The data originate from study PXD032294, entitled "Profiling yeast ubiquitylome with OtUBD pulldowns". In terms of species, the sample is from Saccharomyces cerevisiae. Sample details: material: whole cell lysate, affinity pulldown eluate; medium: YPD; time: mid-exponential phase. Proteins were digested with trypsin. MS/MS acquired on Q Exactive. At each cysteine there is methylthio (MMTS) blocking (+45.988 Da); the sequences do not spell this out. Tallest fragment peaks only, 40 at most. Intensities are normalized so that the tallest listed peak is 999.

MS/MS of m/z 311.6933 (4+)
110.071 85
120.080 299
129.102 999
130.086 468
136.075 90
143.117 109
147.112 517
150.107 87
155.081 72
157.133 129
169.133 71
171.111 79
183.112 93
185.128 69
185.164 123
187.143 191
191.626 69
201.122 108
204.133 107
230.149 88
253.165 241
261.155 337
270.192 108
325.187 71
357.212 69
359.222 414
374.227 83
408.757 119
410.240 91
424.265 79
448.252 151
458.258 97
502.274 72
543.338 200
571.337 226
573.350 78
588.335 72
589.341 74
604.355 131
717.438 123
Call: KTPTVIRPGFK
ID confidence: 99%
Mass error: -0.6 ppm
Backbone bonds with an ion: 6 of 10
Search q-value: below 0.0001
Measured neutral mass: 1242.744 Da
Order not shown by the fragments: K1-T2, P3-T4, P8-F10
Peaks accounted for:
  120.080 imm F
  129.102 y1-H2O
  130.086 y1-NH3
  147.112 y1
  230.149 b2
  359.222 y6++
  408.757 y7++
  410.240 b4-H2O
  424.265 internal-IRPG
  448.252 y4
  604.355 y5
  717.438 y6